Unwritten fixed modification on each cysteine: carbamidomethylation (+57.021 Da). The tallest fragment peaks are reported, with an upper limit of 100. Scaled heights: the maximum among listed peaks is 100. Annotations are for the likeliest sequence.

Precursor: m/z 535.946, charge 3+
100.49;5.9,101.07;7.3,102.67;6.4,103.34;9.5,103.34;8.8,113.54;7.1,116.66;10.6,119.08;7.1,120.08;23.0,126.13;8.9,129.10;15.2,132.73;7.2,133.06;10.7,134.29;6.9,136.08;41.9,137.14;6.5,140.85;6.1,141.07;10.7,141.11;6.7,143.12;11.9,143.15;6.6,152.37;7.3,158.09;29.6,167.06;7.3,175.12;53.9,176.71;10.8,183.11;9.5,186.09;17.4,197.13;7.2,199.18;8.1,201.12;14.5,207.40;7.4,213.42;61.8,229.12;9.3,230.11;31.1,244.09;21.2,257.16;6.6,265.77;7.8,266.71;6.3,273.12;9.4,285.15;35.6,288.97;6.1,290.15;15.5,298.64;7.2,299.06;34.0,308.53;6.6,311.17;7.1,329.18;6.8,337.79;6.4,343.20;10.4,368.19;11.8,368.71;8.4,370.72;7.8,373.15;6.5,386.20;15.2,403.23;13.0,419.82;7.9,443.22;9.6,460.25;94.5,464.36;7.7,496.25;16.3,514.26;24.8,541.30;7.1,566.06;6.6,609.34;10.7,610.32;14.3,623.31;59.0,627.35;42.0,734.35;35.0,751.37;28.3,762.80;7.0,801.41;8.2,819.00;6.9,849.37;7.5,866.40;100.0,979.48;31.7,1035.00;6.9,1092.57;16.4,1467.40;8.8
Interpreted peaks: 175.12: y1; 290.15: y2; 403.23: y3; 460.25: y4; 623.31: y5; 751.37: y6; 866.40: y7; 979.48: y8; 1092.57: y9; 186.09: b2; 285.15: b3; 386.20: b4; 514.26: b5; 627.35: b6; 273.12: y2-NH3; 443.22: y4-NH3; 734.35: y6-NH3; 849.37: y7-NH3; 368.19: b4-H2O; 496.25: b5-H2O; 609.34: b6-H2O; 610.32: b6-NH3; 158.09: a2; 257.16: a3; 183.11: int(VT-H2O); 201.12: int(VT); 229.12: int(ID); 230.11: int(TQ); 244.09: int(DQ); 311.17: int(VTQ-H2O); 329.18: int(VTQ); 343.20: int(TQI); 101.07: Q immonium; 136.08: Y immonium
Hits:
1. NAVTQIIDQYGIDR (99%)
PTMs: none
Calculated monoisotopic mass: 1604.8158 Da
Explained intensity: 66%
Bond coverage: 12 of 13
Protein match: Hemicentin-1 (HMCN1, A0A2B4SKM3)
Protein positions: 847-860
Observed mass: 1604.816 Da

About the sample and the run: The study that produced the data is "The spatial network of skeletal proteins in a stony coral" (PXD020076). Sample: Stylophora pistillata. Experimental condition: material: skeleton (cleaned skeletal powder); treatment: BS3 cross-linking; extract: EDTA-soluble skeletal organic matrix. The peptides come from proteins digested with trypsin. Acquisition instrument: Q Exactive HF.